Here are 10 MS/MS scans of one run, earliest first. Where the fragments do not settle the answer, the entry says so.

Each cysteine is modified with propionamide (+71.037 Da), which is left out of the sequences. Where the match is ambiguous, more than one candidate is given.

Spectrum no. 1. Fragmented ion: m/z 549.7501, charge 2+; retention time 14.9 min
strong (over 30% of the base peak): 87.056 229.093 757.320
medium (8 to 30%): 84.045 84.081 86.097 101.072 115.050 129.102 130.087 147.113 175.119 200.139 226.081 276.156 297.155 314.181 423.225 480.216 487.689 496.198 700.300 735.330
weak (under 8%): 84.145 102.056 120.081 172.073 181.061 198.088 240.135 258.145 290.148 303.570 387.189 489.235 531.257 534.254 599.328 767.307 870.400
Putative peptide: GGNIGD(-h2o)GGGAADR (leaning)
Neutral mass: 1097.486 Da
Fragment annotation: 86.097 is imm L/I, 87.056 is a2, 115.050 is b2, 172.073 is int GN, 175.119 is y1, 229.093 is b3, 290.148 is y2, 489.235 is y5, 700.300 is y8, 757.320 is y9, 870.400 is y10

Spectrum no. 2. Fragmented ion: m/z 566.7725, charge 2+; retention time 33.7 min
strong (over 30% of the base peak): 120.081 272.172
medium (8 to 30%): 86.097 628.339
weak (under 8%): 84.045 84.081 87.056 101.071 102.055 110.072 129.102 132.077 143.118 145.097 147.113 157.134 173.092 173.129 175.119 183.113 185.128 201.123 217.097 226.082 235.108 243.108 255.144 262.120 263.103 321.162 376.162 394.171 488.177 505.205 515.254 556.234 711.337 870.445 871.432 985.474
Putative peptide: FNNQ(deam)LQDPR (leaning) / FNN(deam)QLQDPR (doubtful) / FN(deam)NQLQDPR (doubtful)
Same sequence; the site is what is uncertain.
Source protein: Dipeptidase 1 (DPEP1, Q3SZM7)
Residues: 47-55
Neutral mass: 1131.530 Da
Fragment annotation (best match): 84.045 is imm Q-NH3, 86.097 is imm L/I, 87.056 is imm N, 101.071 is imm Q, 120.081 is imm F, 175.119 is y1, 255.144 is y2-NH3, 262.120 is b2, 272.172 is y2, 376.162 is b3, 488.177 is b4-NH3, 505.205 is b4, 515.254 is y4, 628.339 is y5, 871.432 is y7, 985.474 is y8

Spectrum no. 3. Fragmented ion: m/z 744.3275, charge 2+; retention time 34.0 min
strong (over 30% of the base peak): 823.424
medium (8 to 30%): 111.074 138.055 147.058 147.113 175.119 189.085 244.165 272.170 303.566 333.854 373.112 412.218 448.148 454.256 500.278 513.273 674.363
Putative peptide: DTCGTDPPEEVPR picked at isotope +1 (fairly confident)
Molecular formula: C60H95N17O25S
Calculated monoisotopic mass: 1485.6406 Da
Neutral mass: 1486.640 Da (M+1 peak)
Fragment annotation: 175.119 is y1, 189.085 is a2, 272.170 is y2, 373.112 is b3-H2O, 412.218 is y7++, 448.148 is b4, 500.278 is y4, 823.424 is y7

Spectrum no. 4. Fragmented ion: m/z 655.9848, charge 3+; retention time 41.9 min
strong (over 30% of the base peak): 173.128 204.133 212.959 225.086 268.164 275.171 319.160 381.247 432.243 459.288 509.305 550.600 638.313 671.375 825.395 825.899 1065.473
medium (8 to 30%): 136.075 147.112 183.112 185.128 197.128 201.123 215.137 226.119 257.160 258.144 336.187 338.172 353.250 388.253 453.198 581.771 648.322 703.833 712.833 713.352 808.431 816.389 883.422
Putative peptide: VTDPQEAECLHPPVSSGK picked at isotope +1 (fairly confident)
Molecular formula: C83H133N23O30S
Calculated monoisotopic mass: 1963.9309 Da
Source protein: Tetratricopeptide repeat protein 1 (TTC1, Q3ZBR5)
Residues: 19-36
Neutral mass: 1964.933 Da (M+1 peak)
Fragment annotation: 147.112 is y1, 173.128 is a2, 183.112 is b2-H2O, 201.123 is b2, 204.133 is y2, 336.187 is y7++, 550.600 is y15+++, 648.322 is y12++, 671.375 is y7, 703.833 is y13-H2O++, 712.833 is y13++, 808.431 is y8, 816.389 is y15-H2O++, 825.395 is y15++, 825.899 is y15++ isotope

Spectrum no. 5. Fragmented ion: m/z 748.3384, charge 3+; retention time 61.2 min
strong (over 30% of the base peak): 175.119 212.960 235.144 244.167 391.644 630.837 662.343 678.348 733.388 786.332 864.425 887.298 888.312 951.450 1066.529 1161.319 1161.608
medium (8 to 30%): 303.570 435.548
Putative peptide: YVECCM(ox)PPPISMAETSAVR picked at isotope +1 (fairly confident)
Molecular formula: C94H152N24O31S4
Calculated monoisotopic mass: 2240.9938 Da
Source protein: 2-hydroxyacyl-CoA lyase 1 (HACL1, F1MVP8)
Residues: 189-207
Neutral mass: 2241.993 Da (M+1 peak)
Fragment annotation: 175.119 is y1, 235.144 is a2, 662.343 is y6, 678.348 is y13++, 733.388 is y7, 864.425 is y8, 887.298 is b6, 951.450 is y9, 1161.608 is y11

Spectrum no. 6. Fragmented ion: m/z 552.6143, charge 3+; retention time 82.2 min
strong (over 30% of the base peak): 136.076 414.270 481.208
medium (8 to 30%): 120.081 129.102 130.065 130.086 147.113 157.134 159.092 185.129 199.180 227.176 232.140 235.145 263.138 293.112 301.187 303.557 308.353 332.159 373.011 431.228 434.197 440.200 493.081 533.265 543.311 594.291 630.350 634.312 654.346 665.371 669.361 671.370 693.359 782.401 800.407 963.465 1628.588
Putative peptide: YVW(diox)LVYEQEGPLK (fairly confident)
Molecular formula: C79H114N16O23
Calculated monoisotopic mass: 1654.8243 Da
Source protein: Phosphatidylethanolamine-binding protein 1 (PEBP1, P13696)
Residues: 120-132
Neutral mass: 1654.821 Da
Fragment annotation: 129.102 is y1-H2O, 130.086 is y1-NH3, 136.076 is imm Y, 147.113 is y1, 159.092 is imm W, 235.145 is a2, 263.138 is b2, 293.112 is int YE, 332.159 is int W(diox)L, 414.270 is y4, 431.228 is int VW(diox)L, 481.208 is b3, 543.311 is y5, 594.291 is b4, 654.346 is y6-NH3, 671.370 is y6, 693.359 is b5, 782.401 is y7-H2O, 800.407 is y7, 963.465 is y8

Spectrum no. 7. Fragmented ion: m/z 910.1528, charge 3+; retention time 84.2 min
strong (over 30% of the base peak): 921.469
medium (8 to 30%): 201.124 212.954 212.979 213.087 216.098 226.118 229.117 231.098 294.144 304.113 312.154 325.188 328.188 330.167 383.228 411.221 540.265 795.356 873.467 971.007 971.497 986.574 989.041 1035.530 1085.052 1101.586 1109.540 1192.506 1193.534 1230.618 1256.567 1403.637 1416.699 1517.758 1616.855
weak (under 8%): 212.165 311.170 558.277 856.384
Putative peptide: LN(deam)LVEAFVEDAELRQNLQEDLLR (doubtful) / LNLVEAFVEDAELRQNLQEDLLR picked at isotope +1 (doubtful)
Deamidation and a 13C precursor both add about 1 Da.
Neutral mass: 2727.437 Da
Fragment annotation (best match): 201.124 is a2, 229.117 is b2, 328.188 is int N(deam)LV, 921.469 is y15++, 971.007 is y16++, 1035.530 is y17-H2O++

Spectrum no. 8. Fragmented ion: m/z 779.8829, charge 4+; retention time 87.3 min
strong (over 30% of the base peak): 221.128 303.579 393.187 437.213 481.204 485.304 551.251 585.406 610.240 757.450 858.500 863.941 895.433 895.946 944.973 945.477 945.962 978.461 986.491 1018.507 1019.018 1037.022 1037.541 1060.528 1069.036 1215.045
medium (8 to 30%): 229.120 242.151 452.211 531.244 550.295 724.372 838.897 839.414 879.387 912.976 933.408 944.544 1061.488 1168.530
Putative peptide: ASPGHTPGCVTFVLNDHSM(ox)AFTGDALLIR picked at isotope +2 (fairly confident)
Molecular formula: C136H212N38O42S2
Calculated monoisotopic mass: 3113.5063 Da
Source protein: Persulfide dioxygenase ETHE1, mitochondrial (ETHE1, Q3T094)
Residues: 131-159
Neutral mass: 3115.502 Da (M+2 peak)
Fragment annotation: 393.187 is int PGHT, 531.244 is b11-H2O++, 551.251 is b6, 585.406 is y5, 724.372 is y13++, 757.450 is y7, 838.897 is y15++, 858.500 is y8, 879.387 is b9, 895.433 is y16++, 912.976 is y17-CH4SO++, 944.973 is y17++, 945.477 is y17++ isotope, 978.461 is b10, 1018.507 is y18++, 1060.528 is y19-NH3++, 1061.488 is b11-H2O, 1069.036 is y19++

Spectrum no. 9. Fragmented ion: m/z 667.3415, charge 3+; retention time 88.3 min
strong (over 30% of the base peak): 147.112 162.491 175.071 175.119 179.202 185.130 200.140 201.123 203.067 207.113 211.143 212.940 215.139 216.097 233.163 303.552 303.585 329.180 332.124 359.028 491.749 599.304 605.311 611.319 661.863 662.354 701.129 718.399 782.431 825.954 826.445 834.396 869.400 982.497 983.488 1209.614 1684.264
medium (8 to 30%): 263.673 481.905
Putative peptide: DSFSQLINLLE(me)DHEAVR (leaning) / DSFSQLINLLED(me)HEAVR (doubtful) / DSFSQLINLLEDHE(me)AVR (doubtful)
Same sequence; the site is what is uncertain.
Source protein: ADP-ribosylation factor-like protein 15 (ARL15, Q5EA19)
Residues: 185-201
Neutral mass: 1999.003 Da
Fragment annotation (best match): 175.071 is a2, 175.119 is y1, 203.067 is b2, 216.097 is int SQ, 329.180 is int SQL, 332.124 is b3-H2O, 491.749 is y8++, 605.311 is y10++, 611.319 is y5, 661.863 is y11++, 718.399 is y12++, 782.431 is y13++, 825.954 is y14++, 869.400 is y7, 982.497 is y8, 1209.614 is y10

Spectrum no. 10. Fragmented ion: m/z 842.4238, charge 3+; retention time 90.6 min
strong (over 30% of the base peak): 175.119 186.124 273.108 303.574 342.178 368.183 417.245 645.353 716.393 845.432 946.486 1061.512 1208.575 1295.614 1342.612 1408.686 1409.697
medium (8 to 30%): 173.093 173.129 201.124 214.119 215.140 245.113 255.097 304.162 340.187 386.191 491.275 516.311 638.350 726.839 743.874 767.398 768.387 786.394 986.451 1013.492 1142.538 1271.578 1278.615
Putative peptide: E(me)EIFGPVMSILSFDTEAEVLER (tentative) / EE(me)IFGPVMSILSFDTEAEVLER (tentative)
Same sequence; the site is what is uncertain.
Source protein: 4-trimethylaminobutyraldehyde dehydrogenase (ALDH9A1, Q2KJH9)
Residues: 390-411
Neutral mass: 2524.250 Da
Fragment annotation (best match): 173.129 is int SI-CO, 175.119 is y1, 201.124 is int SI, 245.113 is a2, 255.097 is b2-H2O, 273.108 is b2, 304.162 is y2, 368.183 is b3-H2O, 386.191 is b3, 417.245 is y3, 516.311 is y4, 645.353 is y5, 716.393 is y6, 768.387 is b7-H2O, 786.394 is b7, 845.432 is y7, 946.486 is y8, 986.451 is b9-H2O, 1061.512 is y9, 1208.575 is y10, 1295.614 is y11, 1408.686 is y12, 1409.697 is y12 isotope

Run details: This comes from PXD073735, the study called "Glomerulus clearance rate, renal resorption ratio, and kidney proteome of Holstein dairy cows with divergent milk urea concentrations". Organism of origin: Bos taurus. Experimental condition: strain: German Holstein; material: kidney cortex and medulla; medium: total mixed ration, 15% crude protein. Proteolysis: trypsin. Source instrument: Q Exactive HF.